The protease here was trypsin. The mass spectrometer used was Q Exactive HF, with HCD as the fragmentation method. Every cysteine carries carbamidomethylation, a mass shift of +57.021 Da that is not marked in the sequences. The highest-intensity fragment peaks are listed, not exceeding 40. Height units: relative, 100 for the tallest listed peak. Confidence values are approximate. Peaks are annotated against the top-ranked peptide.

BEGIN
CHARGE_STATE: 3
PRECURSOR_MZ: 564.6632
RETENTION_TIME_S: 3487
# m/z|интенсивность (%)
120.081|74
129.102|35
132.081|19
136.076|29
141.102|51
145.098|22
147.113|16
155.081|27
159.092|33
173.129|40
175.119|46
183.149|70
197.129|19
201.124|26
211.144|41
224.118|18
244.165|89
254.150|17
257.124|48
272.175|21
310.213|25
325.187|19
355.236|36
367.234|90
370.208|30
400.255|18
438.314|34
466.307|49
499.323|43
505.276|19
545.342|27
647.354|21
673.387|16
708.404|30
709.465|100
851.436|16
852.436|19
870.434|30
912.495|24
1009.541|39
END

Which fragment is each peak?
147.113 y1 | 244.165 y2 | 400.255 y4 | 499.323 y5 | 709.465 y7 | 355.236 y7(2+) | 257.124 b3 | 370.208 b4 | 870.434 b9 | 129.102 y1-18 | 254.150 internal-GVP | 310.213 internal-PIV | 367.234 internal-PIVG

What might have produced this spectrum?
AANLLSENGLPIVGVPK, almost certain

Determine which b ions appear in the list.
b3, b4 and b9.